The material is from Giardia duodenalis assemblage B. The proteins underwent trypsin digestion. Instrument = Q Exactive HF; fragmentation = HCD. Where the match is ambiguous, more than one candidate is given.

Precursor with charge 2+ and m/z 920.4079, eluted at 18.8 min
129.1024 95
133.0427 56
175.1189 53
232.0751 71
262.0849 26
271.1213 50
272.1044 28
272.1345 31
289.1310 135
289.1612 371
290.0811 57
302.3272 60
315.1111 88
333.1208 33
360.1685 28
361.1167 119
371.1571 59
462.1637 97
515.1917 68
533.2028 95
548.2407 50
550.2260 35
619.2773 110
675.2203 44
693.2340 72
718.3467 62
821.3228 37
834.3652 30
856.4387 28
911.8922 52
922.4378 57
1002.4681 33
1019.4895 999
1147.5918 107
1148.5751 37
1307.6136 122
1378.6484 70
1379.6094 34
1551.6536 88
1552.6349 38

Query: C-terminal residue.
The residue is arginine (R).

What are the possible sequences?
* ATC(+57.02)EAC(+57.02)KPGFVASGDNR (99%)

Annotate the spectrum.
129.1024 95 n/a
133.0427 56 C(cam) immonium
175.1189 53 y1
232.0751 71 internal AC(+57.02)
262.0849 26 internal TC(+57.02)
271.1213 50 n/a
272.1044 28 n/a
272.1345 31 y2-17
289.1310 135 internal C(+57.02)K
289.1612 371 y2
290.0811 57 internal C(+57.02)E
302.3272 60 n/a
315.1111 88 b3-18
333.1208 33 b3
360.1685 28 internal AC(+57.02)K
361.1167 119 internal C(+57.02)EA
371.1571 59 n/a
462.1637 97 b4
515.1917 68 b5-18
533.2028 95 b5
548.2407 50 y5
550.2260 35 n/a
619.2773 110 y6
675.2203 44 b6-18
693.2340 72 b6
718.3467 62 y7
821.3228 37 b7
834.3652 30 y15(2+)
856.4387 28 n/a
911.8922 52 p-17(2+)
922.4378 57 y9
1002.4681 33 y10-17
1019.4895 999 y10
1147.5918 107 y11
1148.5751 37 n/a
1307.6136 122 y12
1378.6484 70 y13
1379.6094 34 b13
1551.6536 88 b15
1552.6349 38 n/a

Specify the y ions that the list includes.
y1, y2, y5, y6, y7, y9, y10, y11, y12, y13 and y15.